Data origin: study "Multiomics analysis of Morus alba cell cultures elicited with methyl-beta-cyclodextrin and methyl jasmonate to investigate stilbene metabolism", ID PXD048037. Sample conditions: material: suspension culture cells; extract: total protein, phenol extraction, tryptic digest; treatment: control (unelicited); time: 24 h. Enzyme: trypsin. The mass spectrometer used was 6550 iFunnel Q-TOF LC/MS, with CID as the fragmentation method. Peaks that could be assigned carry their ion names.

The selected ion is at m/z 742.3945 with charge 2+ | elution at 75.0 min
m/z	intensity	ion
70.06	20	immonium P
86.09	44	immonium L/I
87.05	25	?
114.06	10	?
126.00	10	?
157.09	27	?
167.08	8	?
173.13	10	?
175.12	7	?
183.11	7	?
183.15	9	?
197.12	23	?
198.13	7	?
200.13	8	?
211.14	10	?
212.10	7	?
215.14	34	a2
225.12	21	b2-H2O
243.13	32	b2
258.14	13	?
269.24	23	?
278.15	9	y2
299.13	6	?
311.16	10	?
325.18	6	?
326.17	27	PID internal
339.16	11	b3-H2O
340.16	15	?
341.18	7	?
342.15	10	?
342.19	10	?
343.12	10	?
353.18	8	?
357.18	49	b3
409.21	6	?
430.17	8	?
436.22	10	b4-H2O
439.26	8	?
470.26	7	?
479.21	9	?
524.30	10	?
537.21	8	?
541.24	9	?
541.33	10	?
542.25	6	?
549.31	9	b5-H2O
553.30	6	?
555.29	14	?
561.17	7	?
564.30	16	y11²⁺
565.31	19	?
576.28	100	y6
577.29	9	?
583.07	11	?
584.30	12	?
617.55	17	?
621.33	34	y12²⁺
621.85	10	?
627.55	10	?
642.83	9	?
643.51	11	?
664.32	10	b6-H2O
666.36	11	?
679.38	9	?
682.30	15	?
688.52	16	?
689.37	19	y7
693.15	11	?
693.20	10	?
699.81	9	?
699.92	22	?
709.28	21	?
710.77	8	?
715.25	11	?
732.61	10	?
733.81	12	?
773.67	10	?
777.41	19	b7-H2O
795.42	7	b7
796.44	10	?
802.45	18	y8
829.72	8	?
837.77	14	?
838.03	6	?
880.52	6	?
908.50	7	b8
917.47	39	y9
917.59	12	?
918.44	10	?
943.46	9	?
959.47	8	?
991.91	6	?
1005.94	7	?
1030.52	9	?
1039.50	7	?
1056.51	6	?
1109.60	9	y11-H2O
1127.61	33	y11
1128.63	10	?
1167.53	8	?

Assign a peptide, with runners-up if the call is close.
#1 ELNPIDIIPGGSMK | firm, 99%

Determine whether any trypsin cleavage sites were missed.
No.

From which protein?
DNA-damage-repair/toleration protein (L484_006170, W9QKH1, Morus notabilis), residues 190 to 203.

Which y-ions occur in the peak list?
y2, y6, y7, y8, y9, y11 and y12.

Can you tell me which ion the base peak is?
The ion y6 accounts for m/z 576.28: the last 6 residues (PGGSMK), charge 1+.